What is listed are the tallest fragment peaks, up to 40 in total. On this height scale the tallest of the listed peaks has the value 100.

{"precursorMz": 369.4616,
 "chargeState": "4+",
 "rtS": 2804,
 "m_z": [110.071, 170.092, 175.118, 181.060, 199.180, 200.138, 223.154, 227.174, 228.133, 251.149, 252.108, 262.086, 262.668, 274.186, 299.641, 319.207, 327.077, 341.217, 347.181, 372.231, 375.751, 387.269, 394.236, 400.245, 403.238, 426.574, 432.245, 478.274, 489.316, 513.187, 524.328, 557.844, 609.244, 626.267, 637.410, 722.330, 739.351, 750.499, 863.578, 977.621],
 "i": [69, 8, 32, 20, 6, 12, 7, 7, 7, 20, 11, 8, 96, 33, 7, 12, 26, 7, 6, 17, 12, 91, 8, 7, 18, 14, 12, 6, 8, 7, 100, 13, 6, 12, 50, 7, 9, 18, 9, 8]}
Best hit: VNM[+15.9949]HNLLIHLVR (prob. 99%)
Matched intensity: 81% | Cleavages seen: 9 of 11 | Protein's organism: Homo sapiens | Residues the ladder does not order: V1-M3
Marked peaks: 110.071 immonium H, 175.118 y1, 199.180 int LL-CO, 200.138 int NL-CO, 223.154 int IH-CO, 227.174 int LL, 228.133 int NL, 251.149 int IH, 252.108 int HN, 262.086 int NM[+15.9949], 262.668 y4++, 274.186 y2, 319.207 y5++, 341.217 int NLL, 372.231 y9+++, 375.751 y6++, 387.269 y3, 478.274 int HNLL, 489.316 y8++, 513.187 int NM[+15.9949]HN, 524.328 y4, 557.844 y9++, 637.410 y5, 750.499 y6, 863.578 y7, 977.621 y8

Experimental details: The origin of the sample is Homo sapiens. Protease for the digest: trypsin. Frag. method: HCD.